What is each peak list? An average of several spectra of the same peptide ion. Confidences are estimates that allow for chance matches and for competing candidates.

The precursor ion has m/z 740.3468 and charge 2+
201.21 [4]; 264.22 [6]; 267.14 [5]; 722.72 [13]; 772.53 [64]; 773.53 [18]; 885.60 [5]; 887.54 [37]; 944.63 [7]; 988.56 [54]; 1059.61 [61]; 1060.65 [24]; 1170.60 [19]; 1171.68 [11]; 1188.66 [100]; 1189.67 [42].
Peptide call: YQEATDAFLHER
Probability: 0.90
Calculated mass: 1478.6790 Da
Explained intensity: 93%
Order not shown by the fragments: Y1-Q2, A7-R12
Assigned peaks:
- 264.22: a2
- 772.53: y6
- 773.53: y6 iso1
- 887.54: y7
- 988.56: y8
- 1059.61: y9
- 1060.65: y9 iso1
- 1170.60: y10-18
- 1171.68: y10-18 iso1
- 1188.66: y10
- 1189.67: y10 iso1

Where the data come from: The origin of the sample is Zea mays. The technique used to fragment the peptides was HCD. MS2 resolution: low (0.5 m/z tolerance).